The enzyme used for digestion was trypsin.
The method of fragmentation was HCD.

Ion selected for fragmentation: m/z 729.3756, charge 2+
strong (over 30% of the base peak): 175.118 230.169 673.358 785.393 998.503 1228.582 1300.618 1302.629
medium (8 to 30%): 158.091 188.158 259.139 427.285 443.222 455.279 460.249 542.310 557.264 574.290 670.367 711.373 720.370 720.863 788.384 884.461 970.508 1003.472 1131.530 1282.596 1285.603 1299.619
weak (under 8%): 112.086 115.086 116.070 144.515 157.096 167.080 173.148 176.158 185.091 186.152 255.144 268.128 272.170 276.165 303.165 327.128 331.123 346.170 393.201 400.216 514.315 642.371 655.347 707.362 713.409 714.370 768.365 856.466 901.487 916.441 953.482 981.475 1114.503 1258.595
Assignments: 175.118 is y1 +R | 276.165 is y2 +T | 460.249 is y4 +PS | 574.290 is y5 +N | 673.358 is y6 +V | 788.384 is y7 +D | 916.441 is y8 +Q | 1003.472 is y9 +S | 1131.530 is y10 +Q | 455.279 is b2 +(tmt)-PQ | 542.310 is b3 +S | 670.367 is b4 +Q | 785.393 is b5 +D | 884.461 is b6 +V | 998.503 is b7 +N | 158.091 is y1-NH3 | 259.139 is y2-NH3 | 346.170 is y3-NH3 | 443.222 is y4-NH3 | 557.264 is y5-NH3 | 655.347 is y6-H2O | 1114.503 is y10-NH3 | 768.365 is b5-NH3 | 981.475 is b7-NH3 | 427.285 is a2 | 514.315 is a3 | 642.371 is a4 | 856.466 is a6 | 970.508 is a7 | 720.370 is p-H2O++ | 720.863 is p-NH3++ | 157.096 is int. PS-CO | 167.080 is int. PS-H2O | 185.091 is int. PS | 331.123 is int. SQD | 112.086 is immonium R-NH3 | 230.169 is whole tag
First choice: (tmt)-PQSQDVNPSTR
Confidence: very high, 99%
PTMs: a TMT 6/10/11-plex tag on the N-terminus
Precursor error: -7.3 ppm
Share of listed intensity explained: 65%
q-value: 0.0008
Measured neutral mass: 1456.737 Da